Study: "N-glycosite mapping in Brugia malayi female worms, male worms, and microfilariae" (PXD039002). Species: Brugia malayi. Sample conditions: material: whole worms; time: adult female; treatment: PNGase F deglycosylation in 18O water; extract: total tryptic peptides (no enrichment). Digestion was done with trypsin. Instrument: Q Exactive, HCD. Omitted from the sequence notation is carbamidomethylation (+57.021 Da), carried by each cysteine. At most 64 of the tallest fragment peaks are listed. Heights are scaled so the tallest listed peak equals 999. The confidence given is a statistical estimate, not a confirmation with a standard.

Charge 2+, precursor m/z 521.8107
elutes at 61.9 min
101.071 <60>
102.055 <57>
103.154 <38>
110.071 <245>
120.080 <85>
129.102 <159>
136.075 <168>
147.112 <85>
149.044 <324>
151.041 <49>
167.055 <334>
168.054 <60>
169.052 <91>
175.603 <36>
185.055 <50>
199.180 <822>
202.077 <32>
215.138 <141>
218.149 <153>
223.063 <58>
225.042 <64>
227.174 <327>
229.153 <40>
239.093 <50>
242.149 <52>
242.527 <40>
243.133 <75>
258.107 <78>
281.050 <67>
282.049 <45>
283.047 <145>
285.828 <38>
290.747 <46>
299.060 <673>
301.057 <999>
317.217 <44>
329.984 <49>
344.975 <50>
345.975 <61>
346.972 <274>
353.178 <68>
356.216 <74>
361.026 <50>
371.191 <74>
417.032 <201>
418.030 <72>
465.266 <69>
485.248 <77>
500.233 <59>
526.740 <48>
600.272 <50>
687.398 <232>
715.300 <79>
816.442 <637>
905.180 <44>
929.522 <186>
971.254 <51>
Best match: LLELQEVAK
Reliability: 99%
Modifications: none | Monoisotopic mass: 1041.6070 Da | Precursor mass error: -0.2 ppm | Cleavages seen: 6 of 8 | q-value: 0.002 | Protein: Staphylococcal nuclease domain-containing protein 1 (Bma-tsn-1, A0A1I9G1A5) | Organism: Brugia malayi | Neutral mass: 1041.607 Da | Residues whose order the peaks leave open: L4-E6
Peak identities:
101.071 <60> <imm. Q>
102.055 <57> <imm. E>
103.154 <38> <none>
110.071 <245> <none>
120.080 <85> <none>
129.102 <159> <y1-H2O>
136.075 <168> <none>
147.112 <85> <y1>
149.044 <324> <none>
151.041 <49> <none>
167.055 <334> <none>
168.054 <60> <none>
169.052 <91> <none>
175.603 <36> <none>
185.055 <50> <none>
199.180 <822> <a2>
202.077 <32> <none>
215.138 <141> <none>
218.149 <153> <y2>
223.063 <58> <none>
225.042 <64> <none>
227.174 <327> <b2>
229.153 <40> <none>
239.093 <50> <none>
242.149 <52> <none>
242.527 <40> <none>
243.133 <75> <none>
258.107 <78> <none>
281.050 <67> <none>
282.049 <45> <none>
283.047 <145> <none>
285.828 <38> <none>
290.747 <46> <none>
299.060 <673> <none>
301.057 <999> <none>
317.217 <44> <y3>
329.984 <49> <none>
344.975 <50> <none>
345.975 <61> <none>
346.972 <274> <none>
353.178 <68> <ELQ-H2O internal>
356.216 <74> <b3>
361.026 <50> <none>
371.191 <74> <ELQ internal>
417.032 <201> <none>
418.030 <72> <none>
465.266 <69> <y8++>
485.248 <77> <none>
500.233 <59> <ELQE internal>
526.740 <48> <none>
600.272 <50> <none>
687.398 <232> <y6>
715.300 <79> <none>
816.442 <637> <y7>
905.180 <44> <none>
929.522 <186> <y8>
971.254 <51> <none>